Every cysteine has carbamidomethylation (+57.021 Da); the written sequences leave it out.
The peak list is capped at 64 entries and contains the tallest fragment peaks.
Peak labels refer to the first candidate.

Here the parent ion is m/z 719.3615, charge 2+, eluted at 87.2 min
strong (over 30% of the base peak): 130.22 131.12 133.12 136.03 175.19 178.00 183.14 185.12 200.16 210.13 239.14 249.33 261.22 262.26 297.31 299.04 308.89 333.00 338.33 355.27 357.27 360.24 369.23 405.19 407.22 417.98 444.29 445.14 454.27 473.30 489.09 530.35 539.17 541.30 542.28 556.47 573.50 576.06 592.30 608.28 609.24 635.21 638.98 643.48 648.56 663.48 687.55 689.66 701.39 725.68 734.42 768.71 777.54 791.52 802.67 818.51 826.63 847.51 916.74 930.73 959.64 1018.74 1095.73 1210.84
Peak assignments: y1 = 175.19; y5 = 592.30; y6 = 663.48; y7 = 734.42; y8 = 847.51; y10 = 1095.73; y11 = 1210.84; b4 = 444.29; b2-H2O = 210.13; a2 = 200.16
Rank 1: NLDTM(+15.99)LAAFAQAR (99%)
Modifications: oxidation on M5
Elemental formula: C61H100N18O20S
Calculated monoisotopic mass: 1436.7082 Da
Precursor error: +0.2 ppm
Bonds covered: 8 of 12
From protein: Lipopolysaccharide biosynthesis protein, putative (DR_0444, Q9RX71)
Protein positions: 221-233
Taxon: Deinococcus radiodurans
Precursor neutral mass: 1436.708 Da
Order not fixed by the main ion series: N1-L2, F9-A12

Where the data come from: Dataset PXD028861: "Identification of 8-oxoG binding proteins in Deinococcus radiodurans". Biological source: Deinococcus radiodurans R1 = ATCC 13939 = DSM 20539. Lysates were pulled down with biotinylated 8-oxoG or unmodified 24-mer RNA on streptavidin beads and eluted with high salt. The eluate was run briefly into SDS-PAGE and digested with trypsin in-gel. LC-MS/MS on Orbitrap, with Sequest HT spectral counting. Experimental condition: strain: R1 (ATCC 13939); material: whole-cell lysate; genotype: wild type; treatment: 8-oxoG-modified RNA bait; medium: TGY; time: harvested at OD600 0.8; extract: RNA affinity pull-down eluate. Enzyme used for proteolysis: trypsin. The experiment used HCD for fragmentation. Fragments were measured at unit resolution, so match them within 0.5 m/z.